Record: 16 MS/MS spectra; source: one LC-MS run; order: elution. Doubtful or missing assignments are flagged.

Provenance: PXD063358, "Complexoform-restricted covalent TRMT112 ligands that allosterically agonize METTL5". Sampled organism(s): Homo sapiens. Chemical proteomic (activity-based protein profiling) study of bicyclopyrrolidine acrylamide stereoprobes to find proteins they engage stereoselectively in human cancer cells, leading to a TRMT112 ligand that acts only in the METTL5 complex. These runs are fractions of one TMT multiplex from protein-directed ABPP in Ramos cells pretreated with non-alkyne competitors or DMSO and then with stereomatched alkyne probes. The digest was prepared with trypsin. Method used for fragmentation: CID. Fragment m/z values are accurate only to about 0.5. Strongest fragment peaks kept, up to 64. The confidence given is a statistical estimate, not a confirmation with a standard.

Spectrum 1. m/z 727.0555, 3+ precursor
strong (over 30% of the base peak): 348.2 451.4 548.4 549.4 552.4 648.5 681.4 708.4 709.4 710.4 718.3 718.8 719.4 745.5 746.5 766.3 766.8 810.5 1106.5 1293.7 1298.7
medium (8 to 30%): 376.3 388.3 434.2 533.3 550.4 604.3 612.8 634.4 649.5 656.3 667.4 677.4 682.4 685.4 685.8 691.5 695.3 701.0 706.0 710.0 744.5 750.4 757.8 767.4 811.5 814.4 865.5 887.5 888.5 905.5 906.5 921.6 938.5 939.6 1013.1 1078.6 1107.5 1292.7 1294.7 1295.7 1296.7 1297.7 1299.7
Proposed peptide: NTK(+304.21)PM(+15.99)TTFQEETK(+304.21) (confidence 99%)
Elemental formula: C82[13C]14H157N19[15N]4O31S
Mass error: -1.9 ppm
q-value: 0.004
Taxon: Homo sapiens
Order taken from the database: N1-K3, M5-F8
Peak labels: 718.3 [y9^2+] | 648.5 [b3] | 451.4 [y1] | 766.8 [y10^2+] | 552.4 [y2] | 681.4 [y3] | 810.5 [y4] | 745.5 [b4] | 938.5 [y5] | 649.5 [b3 isotope] | 939.6 [y5 isotope] | 682.4 [y3 isotope] | 685.4 [b9^2+] | 811.5 [y4 isotope] | 814.4 [b11^2+]

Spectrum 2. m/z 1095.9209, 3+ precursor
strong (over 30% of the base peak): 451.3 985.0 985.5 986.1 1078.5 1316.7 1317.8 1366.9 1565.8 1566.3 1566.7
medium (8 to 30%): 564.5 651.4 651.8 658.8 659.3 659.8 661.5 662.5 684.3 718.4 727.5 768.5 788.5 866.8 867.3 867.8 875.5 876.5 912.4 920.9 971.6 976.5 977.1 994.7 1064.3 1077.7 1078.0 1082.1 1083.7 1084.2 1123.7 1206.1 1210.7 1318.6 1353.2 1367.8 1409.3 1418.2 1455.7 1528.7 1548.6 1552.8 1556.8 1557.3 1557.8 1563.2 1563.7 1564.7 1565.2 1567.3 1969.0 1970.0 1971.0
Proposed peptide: (+304.21)-AGK(+304.21)EESGVSVSNSQPTNESHSIK(+304.21) picked at isotope +1 (confidence 75%) or (+304.21)-AGK(+304.21)EESGVSVSNSQ(+0.98)PTNESHSIK(+304.21) (confidence 15%) or (+304.21)-AGK(+304.21)EESGVSVSNSQPTN(+0.98)ESHSIK(+304.21) (confidence 5%)
Taxon: Homo sapiens
Peak labels for the leading candidate: 1317.8 [b20^2+] | 1316.7 [y9] | 985.5 [b14^2+] | 451.3 [y1] | 1366.9 [b8] | 658.8 [y9^2+] | 875.5 [y5] | 788.5 [y4] | 1084.2 [b16^2+] | 651.4 [y3] | 866.8 [y13^2+] | 994.7 [b4] | 1206.1 [b18^2+] | 1455.7 [y22^2+] | 1969.0 [b14] | 1367.8 [b8 isotope] | 920.9 [b13^2+] | 1123.7 [b5] | 1552.8 [b10] | 876.5 [y5 isotope] | 564.5 [y2] | 1210.7 [b6 or y20^2+] | 727.5 [b9^2+]

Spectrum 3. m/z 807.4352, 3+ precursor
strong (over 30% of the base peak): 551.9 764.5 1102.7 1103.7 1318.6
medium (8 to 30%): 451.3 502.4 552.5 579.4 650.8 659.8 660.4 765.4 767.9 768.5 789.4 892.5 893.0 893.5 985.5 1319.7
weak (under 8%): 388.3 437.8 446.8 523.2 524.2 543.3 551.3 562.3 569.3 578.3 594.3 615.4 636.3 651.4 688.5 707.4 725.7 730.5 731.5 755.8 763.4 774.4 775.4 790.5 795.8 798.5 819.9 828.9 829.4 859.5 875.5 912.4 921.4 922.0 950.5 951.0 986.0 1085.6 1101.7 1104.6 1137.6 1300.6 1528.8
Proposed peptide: IDEYDYSK(+304.21)PIQGQQK(+304.21) (confidence 99%)
Elemental formula: C96[13C]14H172N22[15N]4O34
Mass error: -1.8 ppm
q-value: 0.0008
Taxon: Homo sapiens
Order taken from the database: I1-Y4, Y6-S7, P9-I10
Peak labels: 1102.7 [y7] | 551.9 [y7^2+] | 764.5 [y4] | 1318.6 [b8] | 1103.7 [y7 isotope] | 659.8 [b8^2+] | 451.3 [y1] | 1319.7 [b8 isotope] | 579.4 [y2] | 650.8 [b8-18^2+] | 767.9 [y8^2+] | 892.5 [y5] | 893.0 [y10^2+] | 765.4 [y4 isotope] | 985.5 [b14^2+] | 921.4 [b13^2+] | 707.4 [y3] | 950.5 [y11^2+] | 636.3 [b5] | 1300.6 [b8-18] | 446.8 [y5^2+] | 562.3 [y2-17] | 1085.6 [y7-17] | 912.4 [b13-18^2+] | 875.5 [y5-17] | 1528.8 [b10] | 828.9 [b11^2+]

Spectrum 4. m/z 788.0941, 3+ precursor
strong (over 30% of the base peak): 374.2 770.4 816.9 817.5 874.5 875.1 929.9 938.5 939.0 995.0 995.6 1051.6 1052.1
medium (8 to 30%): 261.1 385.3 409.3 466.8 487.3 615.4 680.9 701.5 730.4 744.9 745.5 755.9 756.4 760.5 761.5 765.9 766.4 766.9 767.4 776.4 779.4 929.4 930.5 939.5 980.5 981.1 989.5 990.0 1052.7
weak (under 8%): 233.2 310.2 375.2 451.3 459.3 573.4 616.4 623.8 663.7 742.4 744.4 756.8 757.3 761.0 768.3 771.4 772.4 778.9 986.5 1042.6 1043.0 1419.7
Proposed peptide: M(+15.99)ILIQDGSQNTNVDK(+304.21)PLR (confidence 99%)
Elemental formula: C94[13C]7H173N27[15N]2O33S
Mass error: -1.8 ppm
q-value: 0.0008
Taxon: Homo sapiens
Order taken from the database: M1-I2, G7-S8, N12-V13, P16-R18
Peak labels: 938.5 [y14^2+] | 995.0 [y15^2+] | 1051.6 [y16^2+] | 874.5 [b8 or y13^2+] | 374.2 [b3] | 816.9 [y12^2+] | 817.5 [y4] | 770.4 [b7-17] | 385.3 [y3] | 989.5 [b15^2+] | 466.8 [y5^2+] | 730.4 [b6] | 487.3 [b4] | 680.9 [y9^2+] | 261.1 [b2] | 779.4 [y11-18^2+] | 744.9 [y10^2+] | 615.4 [b5] | 409.3 [y4^2+] | 701.5 [y16^3+] | 980.5 [b15-18^2+] | 623.8 [y8^2+] | 771.4 [b7-17 isotope] | 573.4 [y7^2+] | 663.7 [y15^3+] | 375.2 [b3 isotope] | 233.2 [a2] | 459.3 [a4] | 1042.6 [y16-18^2+] | 616.4 [b5 isotope]

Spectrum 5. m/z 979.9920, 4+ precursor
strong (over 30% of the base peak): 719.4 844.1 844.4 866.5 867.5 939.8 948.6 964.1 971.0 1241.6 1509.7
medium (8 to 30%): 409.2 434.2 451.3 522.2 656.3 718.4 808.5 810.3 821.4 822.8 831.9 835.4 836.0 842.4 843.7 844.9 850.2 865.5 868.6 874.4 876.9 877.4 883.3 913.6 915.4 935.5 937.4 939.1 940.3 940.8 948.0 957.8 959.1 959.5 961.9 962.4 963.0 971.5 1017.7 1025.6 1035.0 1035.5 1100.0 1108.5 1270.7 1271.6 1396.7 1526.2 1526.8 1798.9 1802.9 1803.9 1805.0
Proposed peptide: (+304.21)-GIELAVRPHSAPEYEDETM(+15.99)TVYQIPIHSEQR picked at isotope +1 (confidence 70%) or (+304.21)-GIELAVRPHSAPEYEDETM(+15.99)TVYQ(+0.98)IPIHSEQR (confidence 10%)
Peak labels for the leading candidate: 866.5 [y7] | 867.5 [y7 isotope] | 1270.7 [y10] | 962.4 [y8-17] | 1017.7 [b24^3+] | 718.4 [b11^2+] | 1035.5 [b16^2+] | 831.9 [b13^2+] | 1100.0 [b17^2+] | 1025.6 [b7-18] | 1271.6 [y10 isotope] | 656.3 [y5] | 937.4 [b22^3+] | 1526.2 [b24^2+] | 522.2 [b7^2+]

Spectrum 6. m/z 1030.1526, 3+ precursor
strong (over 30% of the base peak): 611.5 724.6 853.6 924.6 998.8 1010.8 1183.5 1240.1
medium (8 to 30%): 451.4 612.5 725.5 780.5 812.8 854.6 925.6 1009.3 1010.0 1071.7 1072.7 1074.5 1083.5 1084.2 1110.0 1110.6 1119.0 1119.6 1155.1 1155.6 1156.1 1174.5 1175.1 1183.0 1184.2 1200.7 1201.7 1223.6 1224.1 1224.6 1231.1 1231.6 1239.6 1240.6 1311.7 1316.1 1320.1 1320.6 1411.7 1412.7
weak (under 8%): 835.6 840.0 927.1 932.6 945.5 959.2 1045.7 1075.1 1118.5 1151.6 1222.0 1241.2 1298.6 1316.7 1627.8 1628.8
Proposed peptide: TSAAQAIHPGC(+57.02)GFLSENM(+15.99)EFAELC(+57.02)K(+304.21) (confidence 99%)
Elemental formula: C126[13C]7H207N33[15N]2O43S3
Mass error: -2.1 ppm
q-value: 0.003
Taxon: Homo sapiens
Order taken from the database: T1-Q5, A6-I7, P9-G12, S15-E16, N17-M18
Peak labels: 611.5 [y2] | 724.6 [y3] | 853.6 [y4] | 924.6 [y5] | 451.4 [y1] | 1071.7 [y6] | 612.5 [y2 isotope] | 854.6 [y4 isotope] | 925.6 [y5 isotope] | 1411.7 [b14] | 725.5 [y3 isotope] | 1412.7 [b14 isotope] | 780.5 [b8] | 1239.6 [b23^2+] | 1072.7 [y6 isotope] | 1316.1 [y20^2+] | 1155.1 [y17^2+] | 1200.7 [y7] | 1223.6 [y18^2+] | 1628.8 [b16 isotope] | 835.6 [y4-18] | 1118.5 [b21^2+] | 1627.8 [b16] | 1151.6 [b12] | 1298.6 [b13]

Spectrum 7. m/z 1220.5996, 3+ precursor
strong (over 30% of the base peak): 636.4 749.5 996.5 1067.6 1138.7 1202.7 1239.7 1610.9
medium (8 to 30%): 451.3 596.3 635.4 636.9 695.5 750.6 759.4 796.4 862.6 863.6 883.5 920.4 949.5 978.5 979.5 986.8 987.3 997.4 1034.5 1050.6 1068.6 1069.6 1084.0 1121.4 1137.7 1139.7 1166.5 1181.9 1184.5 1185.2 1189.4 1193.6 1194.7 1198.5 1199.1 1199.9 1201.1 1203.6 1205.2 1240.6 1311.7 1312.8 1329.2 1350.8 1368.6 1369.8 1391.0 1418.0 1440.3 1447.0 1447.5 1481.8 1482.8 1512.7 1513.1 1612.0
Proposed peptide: (+304.21)-AGYVTSIAATELEDDDDDYSSSTSLLGQK(+304.21) (confidence 99%)
Elemental formula: C144[13C]14H249N33[15N]4O61
Mass error: -2.8 ppm
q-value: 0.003
Taxon: Homo sapiens
Order taken from the database: A1-Y3, D14-Y19, G27-Q28
Peak labels: 636.4 [y3] | 1138.7 [b9] | 1067.6 [b8] | 1239.7 [b10] | 749.5 [y4] | 1610.9 [b13] | 996.5 [b7] | 1137.7 [y8] | 949.5 [y6] | 1481.8 [b12] | 862.6 [y5] | 1368.6 [b11] | 1482.8 [b12 isotope] | 451.3 [y1] | 1512.7 [b26^2+] | 1311.7 [y10] | 997.4 [b7 isotope] | 978.5 [b7-18 or b16^2+] | 1050.6 [y7] | 796.4 [b5] | 695.5 [b4] | 1139.7 [b9 isotope] | 1068.6 [b8 isotope] | 596.3 [b3] | 1350.8 [b11-18] | 1312.8 [y10 isotope] | 1612.0 [b13 isotope] | 1369.8 [b11 isotope] | 750.6 [y4 isotope] | 1240.6 [b10 isotope] | 883.5 [b6]

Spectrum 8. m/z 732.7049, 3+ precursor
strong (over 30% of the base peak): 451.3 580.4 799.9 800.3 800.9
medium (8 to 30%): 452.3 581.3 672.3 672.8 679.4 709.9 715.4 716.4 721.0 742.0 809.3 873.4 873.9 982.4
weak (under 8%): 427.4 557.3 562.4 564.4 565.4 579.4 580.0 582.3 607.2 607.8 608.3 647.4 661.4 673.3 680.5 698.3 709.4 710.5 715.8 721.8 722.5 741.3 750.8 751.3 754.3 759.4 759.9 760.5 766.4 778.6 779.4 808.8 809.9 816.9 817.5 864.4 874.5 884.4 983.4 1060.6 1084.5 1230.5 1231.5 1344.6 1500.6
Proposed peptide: FSDQEFEVTFLSSVEK(+304.21) (confidence 99%)
Elemental formula: C94[13C]7H151N19[15N]2O33
Mass error: -1.4 ppm
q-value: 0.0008
Taxon: Homo sapiens
Order taken from the database: F1-E5, E7-V8, T9-F10
Peak labels: 580.4 [y2] | 800.3 [b14-18^2+] | 451.3 [y1] | 581.3 [y2 isotope] | 679.4 [y3] | 672.8 [b11^2+] | 809.3 [b14^2+] | 452.3 [y1 isotope] | 982.4 [b8] | 873.4 [b15^2+] | 983.4 [b8 isotope] | 680.5 [y3 isotope] | 607.8 [y8^2+] | 562.4 [y2-18] | 607.2 [b5] | 759.4 [b13^2+] | 715.8 [b12^2+] | 754.3 [b6] | 766.4 [y4] | 1230.5 [b10] | 1231.5 [b10 isotope] | 427.4 [y5^2+] | 661.4 [y3-18]

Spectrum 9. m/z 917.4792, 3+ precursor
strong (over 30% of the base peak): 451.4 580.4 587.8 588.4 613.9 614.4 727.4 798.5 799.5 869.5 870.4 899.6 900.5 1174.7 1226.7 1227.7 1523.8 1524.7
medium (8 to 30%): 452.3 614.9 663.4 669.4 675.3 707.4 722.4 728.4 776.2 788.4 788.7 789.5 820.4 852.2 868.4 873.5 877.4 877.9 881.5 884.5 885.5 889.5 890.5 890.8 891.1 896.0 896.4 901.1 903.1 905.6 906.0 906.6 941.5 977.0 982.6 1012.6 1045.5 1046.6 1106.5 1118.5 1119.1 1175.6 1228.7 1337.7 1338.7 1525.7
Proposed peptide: (+304.21)-LQELEQEYGEPFLAAM(+15.99)EK(+304.21) picked at isotope +1 (confidence 98%)
Elemental formula: C111[13C]14H195N23[15N]4O39S
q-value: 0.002
Taxon: Homo sapiens
Order taken from the database: L1-E3, L4-Q6, G9-E10, P11-F12
Peak labels: 899.6 [b5-18] | 1523.8 [b10] | 1524.7 [b10 isotope] | 451.4 [y1] | 869.5 [y5] | 1226.7 [y8] | 798.5 [y4] | 1227.7 [y8 isotope] | 613.9 [y8^2+] | 727.4 [y3] | 587.8 [b7^2+] | 1174.7 [b7] | 870.4 [y5 isotope] | 799.5 [y4 isotope] | 580.4 [y2] | 900.5 [b5-18 isotope] | 1337.7 [b8] | 1175.6 [b7 isotope] | 1338.7 [b8 isotope] | 1045.5 [b6] | 728.4 [y3 isotope] | 884.5 [b12^2+] | 669.4 [y9-18^2+ or b8^2+] | 452.3 [y1 isotope] | 675.3 [b3] | 788.7 [y11^2+] | 1046.6 [b6 isotope] | 889.5 [a5] | 982.6 [y6]

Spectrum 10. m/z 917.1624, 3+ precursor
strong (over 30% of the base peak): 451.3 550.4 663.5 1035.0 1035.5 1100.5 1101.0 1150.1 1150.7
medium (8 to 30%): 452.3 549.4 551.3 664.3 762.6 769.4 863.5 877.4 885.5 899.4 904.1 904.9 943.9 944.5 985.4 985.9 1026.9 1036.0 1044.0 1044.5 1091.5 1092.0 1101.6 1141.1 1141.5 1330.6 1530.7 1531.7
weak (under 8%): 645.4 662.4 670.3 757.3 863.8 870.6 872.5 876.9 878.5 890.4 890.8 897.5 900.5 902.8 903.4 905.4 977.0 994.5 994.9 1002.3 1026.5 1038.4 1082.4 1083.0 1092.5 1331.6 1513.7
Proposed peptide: SQVLDDEDSNNITVGSLVTVLVK(+304.21) (confidence 90%)
Elemental formula: C112[13C]7H202N28[15N]2O43
Mass error: -2.3 ppm
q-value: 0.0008
Taxon: Homo sapiens
Order taken from the database: S1-I12, T13-V14, G15-V18
Peak labels: 1035.0 [b20-18^2+] | 550.4 [y2] | 451.3 [y1] | 663.5 [y3] | 1100.5 [b21^2+] | 1150.1 [b22^2+] | 1330.6 [b12] | 664.3 [y3 isotope] | 985.4 [b19-18^2+] | 1530.7 [b14] | 885.5 [b17-18^2+ or b8-17] | 943.9 [b18^2+] | 551.3 [y2 isotope] | 762.6 [y4] | 1531.7 [b14 isotope] | 1091.5 [b21-18^2+] | 863.5 [y5] | 452.3 [y1 isotope] | 1044.5 [b20^2+] | 1141.1 [b22-18^2+] | 994.5 [b19^2+] | 645.4 [y3-18] | 1513.7 [b14-17] | 1331.6 [b12 isotope]

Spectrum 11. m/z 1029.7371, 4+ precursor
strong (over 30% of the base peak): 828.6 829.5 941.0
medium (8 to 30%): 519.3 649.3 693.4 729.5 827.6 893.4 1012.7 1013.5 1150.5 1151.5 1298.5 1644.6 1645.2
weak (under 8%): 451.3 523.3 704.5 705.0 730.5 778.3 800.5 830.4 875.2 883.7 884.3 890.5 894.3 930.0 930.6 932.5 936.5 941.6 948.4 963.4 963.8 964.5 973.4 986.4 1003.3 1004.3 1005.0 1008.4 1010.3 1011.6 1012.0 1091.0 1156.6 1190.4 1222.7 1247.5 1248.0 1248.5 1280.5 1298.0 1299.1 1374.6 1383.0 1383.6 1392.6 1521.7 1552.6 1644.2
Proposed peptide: (+304.21)-TLPLVPSPLQGLTNQDLQEGEDWEQEDEDM(+15.99)DPR picked at isotope +1 (confidence 80%)
Peak labels: 828.6 [b5] | 829.5 [b5 isotope] | 1012.7 [b7 or y16^2+] | 729.5 [b4] | 893.4 [y7] | 1644.6 [y28^2+] | 519.3 [b2] | 1150.5 [y9] | 649.3 [y5] | 1151.5 [y9 isotope] | 1004.3 [y8-18] | 1298.0 [y21^2+] | 948.4 [y15^2+] | 778.3 [y6] | 1383.0 [y23^2+] | 730.5 [b4 isotope] | 1247.5 [y20^2+] | 894.3 [y7 isotope] | 1222.7 [b9] | 1190.4 [y19^2+]

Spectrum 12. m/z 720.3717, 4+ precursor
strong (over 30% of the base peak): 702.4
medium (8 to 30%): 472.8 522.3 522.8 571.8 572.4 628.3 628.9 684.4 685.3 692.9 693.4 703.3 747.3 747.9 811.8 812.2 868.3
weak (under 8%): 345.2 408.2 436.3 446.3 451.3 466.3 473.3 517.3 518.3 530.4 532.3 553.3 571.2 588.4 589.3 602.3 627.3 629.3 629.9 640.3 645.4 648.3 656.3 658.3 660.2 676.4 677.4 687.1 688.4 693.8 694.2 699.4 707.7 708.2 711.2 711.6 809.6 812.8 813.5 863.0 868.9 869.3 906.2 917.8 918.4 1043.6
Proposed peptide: (+304.21)-AGVGLLEVVLEPDMSC(+57.02)GEEAATAVR picked at isotope +1 (confidence 90%)
Elemental formula: C116[13C]7H206N30[15N]2O42S2
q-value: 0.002
Taxon: Homo sapiens
Order taken from the database: A1-L5, L6-E7, P12-E19, A23-R25
Peak labels: 702.4 [b5] | 703.3 [b5 isotope] | 571.8 [b9^2+] | 522.3 [b8^2+] | 747.3 [y14^2+] | 684.4 [b5-18] | 692.9 [b11^2+] | 812.2 [y15^2+] | 472.8 [b7^2+] | 868.3 [y16^2+] | 446.3 [y4] | 517.3 [y5] | 588.4 [y6] | 345.2 [y3] | 1043.6 [b8]

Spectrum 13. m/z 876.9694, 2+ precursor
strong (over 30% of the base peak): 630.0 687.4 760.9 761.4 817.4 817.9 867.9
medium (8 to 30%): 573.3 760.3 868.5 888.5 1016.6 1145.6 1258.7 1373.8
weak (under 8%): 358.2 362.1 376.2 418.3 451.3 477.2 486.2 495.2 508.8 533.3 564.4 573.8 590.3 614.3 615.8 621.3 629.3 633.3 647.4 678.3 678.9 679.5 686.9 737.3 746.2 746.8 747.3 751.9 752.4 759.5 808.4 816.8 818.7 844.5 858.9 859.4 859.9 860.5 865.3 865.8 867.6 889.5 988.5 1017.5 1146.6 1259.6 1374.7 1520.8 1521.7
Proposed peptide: (+304.21)-LDNLQQEIDFLT (confidence 99%)
Elemental formula: C72[13C]7H126N16[15N]2O26
Mass error: -1.4 ppm
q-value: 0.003
Taxon: Homo sapiens
Order taken from the database: N3-L4, L11-T12
Peak labels: 867.9 [p-18^2+] | 1258.7 [b8] | 1373.8 [b9] | 888.5 [b5] | 760.3 [b4] | 1016.6 [b6] | 1145.6 [b7] | 1259.6 [b8 isotope] | 1520.8 [b10] | 1374.7 [b9 isotope] | 477.2 [y4-18] | 495.2 [y4] | 1017.5 [b6 isotope] | 737.3 [y6] | 889.5 [b5 isotope] | 418.3 [b1] | 1146.6 [b7 isotope] | 533.3 [b2] | 1521.7 [b10 isotope]

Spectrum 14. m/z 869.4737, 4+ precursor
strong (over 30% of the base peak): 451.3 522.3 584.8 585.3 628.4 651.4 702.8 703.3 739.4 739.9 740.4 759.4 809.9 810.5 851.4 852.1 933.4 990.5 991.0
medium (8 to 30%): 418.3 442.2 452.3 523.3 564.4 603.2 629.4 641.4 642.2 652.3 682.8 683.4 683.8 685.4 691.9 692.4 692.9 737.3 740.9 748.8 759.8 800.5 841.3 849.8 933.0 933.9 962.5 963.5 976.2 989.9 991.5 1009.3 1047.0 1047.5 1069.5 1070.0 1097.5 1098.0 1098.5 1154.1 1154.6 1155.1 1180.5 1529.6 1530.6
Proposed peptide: (+304.21)-LPIPESQVITIN(+0.98)PELPVEEAAEDYAK(+304.21) (confidence 65%)
Peak labels: 451.3 [y1] | 628.4 [b3] | 990.5 [y15^2+] | 522.3 [y2] | 933.4 [y14^2+] | 1154.6 [y18^2+] | 629.4 [b3 isotope] | 1098.0 [y17^2+] | 685.4 [y3] | 1047.0 [y16^2+] | 1069.5 [b7] | 418.3 [b1] | 452.3 [y1 isotope] | 800.5 [y4] | 1529.6 [y25^2+] | 523.3 [y2 isotope]

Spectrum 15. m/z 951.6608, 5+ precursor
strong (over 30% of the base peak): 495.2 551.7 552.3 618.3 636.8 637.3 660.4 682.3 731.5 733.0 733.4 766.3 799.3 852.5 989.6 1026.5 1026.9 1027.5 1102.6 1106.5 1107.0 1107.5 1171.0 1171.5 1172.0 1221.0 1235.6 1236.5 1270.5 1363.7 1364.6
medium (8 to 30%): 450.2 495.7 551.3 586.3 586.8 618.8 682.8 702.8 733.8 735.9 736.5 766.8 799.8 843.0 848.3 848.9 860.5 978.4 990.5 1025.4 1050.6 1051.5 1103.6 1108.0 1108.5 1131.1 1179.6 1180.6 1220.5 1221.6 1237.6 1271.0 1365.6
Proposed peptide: (+304.21)-EILAEELC(+57.02)TPPDPGAAFVVVEC(+57.02)PDESFIQPIC(+57.02)ENATFQR picked at isotope +1 (confidence 80%)
Peak labels: 1235.6 [y10] | 1106.5 [y18^2+] | 1236.5 [y10 isotope] | 1171.5 [y19^2+] | 1026.5 [y17^2+] | 1363.7 [y11] | 618.3 [y10^2+] | 1364.6 [y11 isotope] | 989.6 [b6] | 1221.0 [y20^2+] | 1270.5 [y21^2+] | 731.5 [b4] | 660.4 [b3] | 1102.6 [b7] | 682.3 [y11^2+ or b9^2+] | 990.5 [b6 isotope] | 860.5 [b5] | 551.3 [y4] | 736.5 [y6] | 1103.6 [b7 isotope] | 1025.4 [y8] | 450.2 [y3]

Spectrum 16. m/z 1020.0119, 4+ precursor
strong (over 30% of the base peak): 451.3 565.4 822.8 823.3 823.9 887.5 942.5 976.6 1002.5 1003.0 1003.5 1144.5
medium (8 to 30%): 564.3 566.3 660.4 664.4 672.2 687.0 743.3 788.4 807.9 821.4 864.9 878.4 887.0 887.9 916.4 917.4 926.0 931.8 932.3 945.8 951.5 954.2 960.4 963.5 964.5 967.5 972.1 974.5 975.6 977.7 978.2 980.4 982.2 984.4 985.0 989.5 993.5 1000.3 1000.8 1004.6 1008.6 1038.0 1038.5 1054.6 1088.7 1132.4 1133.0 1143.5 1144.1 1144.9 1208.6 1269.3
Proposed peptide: (+304.21)-EIIQQGPDWLELSEMTEQPDYDLETFVNK(+304.21) picked at isotope +1 (confidence 40%) or (+304.21)-EIIQQ(+0.98)GPDWLELSEMTEQPDYDLETFVNK(+304.21) (confidence 35%) or (+304.21)-EIIQ(+0.98)QGPDWLELSEMTEQPDYDLETFVNK(+304.21) (confidence 15%)
Taxon: Homo sapiens
Peak labels for the leading candidate: 1002.5 [y14^2+] | 565.4 [y2] | 451.3 [y1] | 916.4 [b5] | 664.4 [y3] | 660.4 [b3] | 1132.4 [y16^2+] | 788.4 [b4] | 972.1 [b14^2+] | 566.3 [y2 isotope] | 917.4 [b5 isotope]